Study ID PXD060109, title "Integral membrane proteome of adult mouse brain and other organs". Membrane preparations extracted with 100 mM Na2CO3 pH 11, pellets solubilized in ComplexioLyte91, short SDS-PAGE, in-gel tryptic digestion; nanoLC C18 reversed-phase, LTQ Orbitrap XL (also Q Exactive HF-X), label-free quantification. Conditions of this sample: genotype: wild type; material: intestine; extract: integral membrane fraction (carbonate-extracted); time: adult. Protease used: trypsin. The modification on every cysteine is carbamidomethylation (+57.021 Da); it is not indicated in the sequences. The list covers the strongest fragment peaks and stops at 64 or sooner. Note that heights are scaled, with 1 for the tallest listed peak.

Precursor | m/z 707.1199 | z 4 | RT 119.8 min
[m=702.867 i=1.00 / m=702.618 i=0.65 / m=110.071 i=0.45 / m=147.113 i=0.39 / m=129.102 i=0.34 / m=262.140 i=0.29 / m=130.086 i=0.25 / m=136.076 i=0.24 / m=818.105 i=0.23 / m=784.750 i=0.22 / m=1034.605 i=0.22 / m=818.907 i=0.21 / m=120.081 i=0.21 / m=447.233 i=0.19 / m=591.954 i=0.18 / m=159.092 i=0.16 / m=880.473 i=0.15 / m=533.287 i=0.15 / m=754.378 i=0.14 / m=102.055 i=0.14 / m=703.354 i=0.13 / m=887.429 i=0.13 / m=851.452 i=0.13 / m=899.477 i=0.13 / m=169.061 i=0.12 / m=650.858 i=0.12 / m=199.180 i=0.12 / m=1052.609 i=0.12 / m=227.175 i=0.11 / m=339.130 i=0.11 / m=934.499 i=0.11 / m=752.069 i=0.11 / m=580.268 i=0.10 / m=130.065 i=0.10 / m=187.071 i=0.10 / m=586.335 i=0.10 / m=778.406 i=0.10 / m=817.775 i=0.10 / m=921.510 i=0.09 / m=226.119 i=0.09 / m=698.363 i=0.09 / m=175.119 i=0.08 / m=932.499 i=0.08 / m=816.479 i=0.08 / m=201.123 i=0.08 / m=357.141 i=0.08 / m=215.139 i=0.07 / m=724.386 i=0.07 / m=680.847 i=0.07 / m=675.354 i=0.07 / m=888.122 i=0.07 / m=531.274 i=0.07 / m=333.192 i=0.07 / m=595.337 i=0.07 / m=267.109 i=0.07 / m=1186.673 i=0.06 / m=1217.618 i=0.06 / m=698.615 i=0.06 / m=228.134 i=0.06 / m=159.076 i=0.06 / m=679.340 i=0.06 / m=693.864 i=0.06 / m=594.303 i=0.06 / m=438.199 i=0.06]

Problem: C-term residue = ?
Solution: That is lysine (K).

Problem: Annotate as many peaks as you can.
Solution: y1 147.113, y2 262.140, y5 675.354, y8^2 531.274, y11^2 680.847, y12^2 754.378, y13^2 818.907, y14^2 887.429, y14^3 591.954, y19^3 784.750, y20^3 817.775, y21^3 851.452, y22^3 880.473, y23^3 899.477, b2 187.071, b10 1052.609, b11^2 595.337, y1-18 129.102, y1-17 130.086, y9-17^2 580.268, b2-18 169.061, b4-18 357.141, b9-18 921.510, b10-18 1034.605, b11-18^2 586.335, b12-18^2 650.858, b13-18^2 724.386, b21-17^2 1217.618, a1 102.055, a2 159.076, precursor-18^4 702.618, precursor-17^4 702.867, internal-LL-28 199.180, internal-TV 201.123, internal-LL 227.175, internal-NI 228.134, internal-HE 267.109, immonium H 110.071, immonium F 120.081, immonium W 159.092, y20^3 M+1 818.105

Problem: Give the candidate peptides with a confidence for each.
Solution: EGSTVVRPLLHEFLADRETWNIDK
Conf.: 99%
Lower-ranked matches: none